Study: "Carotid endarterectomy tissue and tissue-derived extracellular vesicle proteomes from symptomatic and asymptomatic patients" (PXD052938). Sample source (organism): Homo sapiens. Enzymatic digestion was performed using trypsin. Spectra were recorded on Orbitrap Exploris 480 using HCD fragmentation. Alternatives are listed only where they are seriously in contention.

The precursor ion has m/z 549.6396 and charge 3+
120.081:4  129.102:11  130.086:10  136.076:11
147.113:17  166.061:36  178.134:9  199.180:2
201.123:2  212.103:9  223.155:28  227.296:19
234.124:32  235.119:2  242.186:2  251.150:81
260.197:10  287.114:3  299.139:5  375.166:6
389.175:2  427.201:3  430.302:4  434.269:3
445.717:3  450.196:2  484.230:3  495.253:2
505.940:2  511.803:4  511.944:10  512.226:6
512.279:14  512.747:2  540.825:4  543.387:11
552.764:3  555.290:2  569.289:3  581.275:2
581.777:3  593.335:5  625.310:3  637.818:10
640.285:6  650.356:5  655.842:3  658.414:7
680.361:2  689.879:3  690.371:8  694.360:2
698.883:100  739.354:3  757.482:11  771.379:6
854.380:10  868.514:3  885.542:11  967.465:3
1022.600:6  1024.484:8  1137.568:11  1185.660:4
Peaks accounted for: y(1)-H2O+ at 129.102, y(1)-NH3+ at 130.086, Imm-Y at 136.076, y(1)+ at 147.113, int(PN) at 212.103, a(2)+ at 223.155, int(HP) at 235.119, y(2)-H2O+ at 242.186, b(2)+ at 251.150, y(2)+ at 260.197, int(PNY) at 375.166, y(4)+ at 430.302, y(8)-H2O++ at 434.269, b(7)++ at 445.717, b(8)++ at 495.253, y(9)++ at 511.803, y(13)+++ at 511.944, int(HPNY) at 512.226, y(13)+++ M+1 at 512.279, y(5)+ at 543.387, b(9)++ at 552.764, y(10)++ at 593.335, b(5)+ at 625.310, b(11)++ at 637.818, int(PNYHQ) at 640.285, y(11)++ at 650.356, y(6)+ at 658.414, y(12)-H2O++ at 689.879, y(12)-NH3++ at 690.371, b(12)++ at 694.360, y(12)++ at 698.883, int(PNYHQV) at 739.354, y(7)+ at 757.482, y(8)-NH3+ at 868.514, y(8)+ at 885.542, y(9)+ at 1022.600, y(10)+ at 1185.660
Call: LHPNYHQVDIGLIK (prob. 99%)
Monoisotopic mass: 1645.8940 Da; Bonds covered: 13 of 13; Precursor neutral mass: 1645.897 Da